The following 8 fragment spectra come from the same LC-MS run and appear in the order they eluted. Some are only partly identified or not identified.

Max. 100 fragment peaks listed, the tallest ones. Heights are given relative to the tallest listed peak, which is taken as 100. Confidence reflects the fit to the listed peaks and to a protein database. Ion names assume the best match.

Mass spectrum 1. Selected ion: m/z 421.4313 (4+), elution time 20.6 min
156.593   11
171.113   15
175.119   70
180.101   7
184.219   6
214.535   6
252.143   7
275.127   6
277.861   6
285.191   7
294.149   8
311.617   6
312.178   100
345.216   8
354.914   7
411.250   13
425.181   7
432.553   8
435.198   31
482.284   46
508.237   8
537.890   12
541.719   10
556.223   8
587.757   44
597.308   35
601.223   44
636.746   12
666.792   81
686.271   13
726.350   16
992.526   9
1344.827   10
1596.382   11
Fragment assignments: nothing assigned
First choice: not identified

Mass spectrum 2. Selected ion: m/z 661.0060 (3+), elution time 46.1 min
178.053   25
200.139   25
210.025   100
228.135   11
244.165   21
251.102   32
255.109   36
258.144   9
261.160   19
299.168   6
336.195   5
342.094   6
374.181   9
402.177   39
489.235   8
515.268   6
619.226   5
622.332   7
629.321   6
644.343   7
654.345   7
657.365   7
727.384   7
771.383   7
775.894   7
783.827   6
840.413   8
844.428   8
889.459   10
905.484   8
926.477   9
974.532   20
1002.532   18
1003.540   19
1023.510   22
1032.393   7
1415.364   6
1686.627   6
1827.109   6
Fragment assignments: a2 at 200.14, b2 at 228.14, b3 at 299.17, y9(2+) at 489.24, b6-17 at 622.33, y6 at 654.35, b15-18(2+) at 775.89, y8 at 840.41, b8 at 889.46, b9 at 1002.53, b9 13C at 1003.54
First choice: NLASRPYSLHAN[+0.9840]GVSYTK isolated at M+2
Match probability: 60%

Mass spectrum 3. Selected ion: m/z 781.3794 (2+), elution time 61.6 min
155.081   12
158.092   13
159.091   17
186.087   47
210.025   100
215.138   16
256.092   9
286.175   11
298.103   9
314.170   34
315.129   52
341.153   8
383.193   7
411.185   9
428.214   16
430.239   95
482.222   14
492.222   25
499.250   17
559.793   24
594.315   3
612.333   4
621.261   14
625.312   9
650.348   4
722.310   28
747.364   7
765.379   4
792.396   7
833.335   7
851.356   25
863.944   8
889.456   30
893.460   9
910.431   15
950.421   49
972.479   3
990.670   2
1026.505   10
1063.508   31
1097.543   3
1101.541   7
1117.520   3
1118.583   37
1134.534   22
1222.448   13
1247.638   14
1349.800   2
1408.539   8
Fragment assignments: a2 at 158.09, b2 at 186.09, b3-17 at 298.10, internal AEL at 314.17, b3 at 315.13, b4-17 at 411.19, b4 at 428.21, b5-17 at 482.22, y4 at 492.22, b5 at 499.25, b6 at 612.33, y5 at 621.26, y6 at 722.31, y7-18 at 833.34, y7 at 851.36, y8 at 950.42, y9 at 1063.51, y10-17 at 1117.52, y10 at 1134.53, y11 at 1247.64
First choice: NAELAIVETEC[+57.0215]NAK
Match probability: 99%
Modifications: carbamidomethylation on C11; Elemental formula: C64H108N18O25S; Order not fixed by the main ion series: N1-A2, C11-K14

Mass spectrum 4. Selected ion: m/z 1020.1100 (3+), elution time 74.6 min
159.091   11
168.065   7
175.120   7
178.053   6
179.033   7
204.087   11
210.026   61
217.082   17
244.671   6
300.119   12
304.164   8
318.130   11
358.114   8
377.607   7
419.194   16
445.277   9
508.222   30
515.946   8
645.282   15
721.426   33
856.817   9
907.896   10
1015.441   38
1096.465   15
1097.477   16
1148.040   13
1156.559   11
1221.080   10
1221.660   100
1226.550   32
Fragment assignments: imm(W) at 159.09, b2 at 217.08, b3-18 at 300.12, b3 at 318.13, y5 at 508.22, y6 at 645.28, y16(2+) at 907.90, y9 at 1015.44, y19(2+) at 1096.47, y11 at 1226.55
First choice: TDTFWNVYVDGDQC[+57.0215]KPNPC[+57.0215]LHGGSC[+57.0215]K isolated at M+3
Match probability: 75%
Other possibilities: TDTFWN[+0.9840]VYVDGDQC[+57.0215]KPNPC[+57.0215]LHGGSC[+57.0215]K isolated at M+2 10%
The extra dalton could be deamidation or an isotope peak.

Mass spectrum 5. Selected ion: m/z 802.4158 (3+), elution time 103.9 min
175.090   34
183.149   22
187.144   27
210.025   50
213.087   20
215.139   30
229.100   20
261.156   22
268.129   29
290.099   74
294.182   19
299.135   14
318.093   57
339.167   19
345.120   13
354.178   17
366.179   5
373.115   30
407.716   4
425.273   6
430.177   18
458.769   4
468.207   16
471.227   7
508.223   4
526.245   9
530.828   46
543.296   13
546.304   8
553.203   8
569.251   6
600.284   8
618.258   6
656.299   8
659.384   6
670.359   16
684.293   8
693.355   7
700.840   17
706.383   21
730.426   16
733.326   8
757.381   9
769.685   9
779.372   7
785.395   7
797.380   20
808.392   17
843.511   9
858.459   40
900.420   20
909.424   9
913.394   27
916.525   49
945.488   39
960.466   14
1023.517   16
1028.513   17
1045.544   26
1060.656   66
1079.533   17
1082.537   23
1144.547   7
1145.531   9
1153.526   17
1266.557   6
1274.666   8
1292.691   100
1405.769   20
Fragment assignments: y2 at 261.16, b7(2+) at 407.72, y8(2+) at 458.77, b5 at 600.28, y6 at 706.38, b7-17 at 797.38, y8 at 916.53
First choice: KNPEMITIGIDM[+15.9949]EPIFNAINK isolated at M+1
Match probability: 40%

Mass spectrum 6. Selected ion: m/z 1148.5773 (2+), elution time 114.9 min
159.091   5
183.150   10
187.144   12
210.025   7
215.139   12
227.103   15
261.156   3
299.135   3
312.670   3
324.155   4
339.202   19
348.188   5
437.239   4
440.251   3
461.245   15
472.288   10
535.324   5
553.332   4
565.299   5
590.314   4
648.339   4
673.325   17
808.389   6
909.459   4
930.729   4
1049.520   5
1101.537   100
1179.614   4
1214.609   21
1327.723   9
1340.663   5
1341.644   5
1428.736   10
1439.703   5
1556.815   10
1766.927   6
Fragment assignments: internal TL-28 at 187.14, internal TL at 215.14, internal EP at 227.10, internal PEP at 324.16, internal PIQ at 339.20, internal PEPI at 437.24, internal PIQT at 440.25, y4 at 461.25, internal PIQTL at 553.33, internal PEPIQ at 565.30, y6 at 673.33, y10 at 1101.54, y11 at 1214.61, y12 at 1327.72, y13 at 1428.74, y14 at 1556.82, y16 at 1766.93
First choice: SSEPEPIQTLIPLSMPDANTR
Match probability: 90%
Modifications: none; Elemental formula: C98H162N26O35S; Order not fixed by the main ion series: S1-E5, P6-I7, P12-M15, P16-D17, A18-R21

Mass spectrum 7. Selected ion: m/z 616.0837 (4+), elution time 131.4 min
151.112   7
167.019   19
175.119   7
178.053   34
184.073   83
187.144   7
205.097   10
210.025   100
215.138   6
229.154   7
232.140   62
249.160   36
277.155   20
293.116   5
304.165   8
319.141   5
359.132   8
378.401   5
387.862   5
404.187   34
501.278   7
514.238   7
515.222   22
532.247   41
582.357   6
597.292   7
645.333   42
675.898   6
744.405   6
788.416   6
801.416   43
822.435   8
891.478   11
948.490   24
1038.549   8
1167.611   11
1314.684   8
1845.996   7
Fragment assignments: y1 at 175.12, internal FG at 205.10, y2 at 232.14, a2 at 249.16, b2 at 277.16, internal GFV at 304.17, y4 at 404.19, y5-18 at 514.24, y5-17 at 515.22, y5 at 532.25, y6 at 645.33, y7 at 744.41, y8 at 801.42, y9 at 948.49, b11 at 1167.61, b12 at 1314.68
First choice: YLFGKPVTGFGFVVFGVIQGDGR isolated at M+1
Match probability: 99%
Modifications: none; Elemental formula: C119H174N28O29; Order not fixed by the main ion series: Y1-L2, F3-G11, G20-D21

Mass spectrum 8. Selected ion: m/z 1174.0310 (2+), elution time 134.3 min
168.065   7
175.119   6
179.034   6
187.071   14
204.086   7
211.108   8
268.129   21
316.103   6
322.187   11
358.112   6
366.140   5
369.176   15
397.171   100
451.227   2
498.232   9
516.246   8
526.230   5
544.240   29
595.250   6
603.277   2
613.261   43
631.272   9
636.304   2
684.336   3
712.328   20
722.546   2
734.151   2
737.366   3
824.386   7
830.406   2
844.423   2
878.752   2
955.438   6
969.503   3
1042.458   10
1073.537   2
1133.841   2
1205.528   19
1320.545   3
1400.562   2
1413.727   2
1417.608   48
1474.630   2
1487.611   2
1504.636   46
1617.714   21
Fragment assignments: y1 at 175.12, internal GE at 187.07, b2 at 211.11, b3 at 268.13, y2 at 322.19, a4 at 369.18, b4 at 397.17, y3 at 451.23, a5 at 516.25, b5-18 at 526.23, b5 at 544.24, y10(2+) at 603.28, b6-18 at 613.26, b6 at 631.27, y5 at 636.30, b7-18 at 712.33, y6 at 737.37, y7 at 824.39, y8 at 955.44, y9 at 1042.46, y10 at 1205.53, y11 at 1320.55, y12-17 at 1400.56, y12 at 1417.61, y13-17 at 1487.61, y13 at 1504.64, y14 at 1617.71
First choice: LN[-17.0265]GEFSVISPDYSMSTNAEFR
Match probability: 75%

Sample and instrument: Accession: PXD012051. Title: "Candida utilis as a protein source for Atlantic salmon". Source species: Salmo salar. Atlantic salmon were fed a fishmeal control diet or diets with soybean meal and/or Candida utilis yeast to study distal intestine responses and plasma proteome changes. Plasma from four fish per diet (fishmeal, soybean meal, soybean meal plus 200 g/kg C. utilis, fishmeal plus 200 g/kg C. utilis) was sampled after 30 days of feeding and analysed by label-free proteomics. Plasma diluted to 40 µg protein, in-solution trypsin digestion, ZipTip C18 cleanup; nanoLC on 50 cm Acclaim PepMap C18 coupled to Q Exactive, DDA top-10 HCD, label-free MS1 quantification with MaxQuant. Protease for the digest: trypsin. Analysis was carried out on Q Exactive.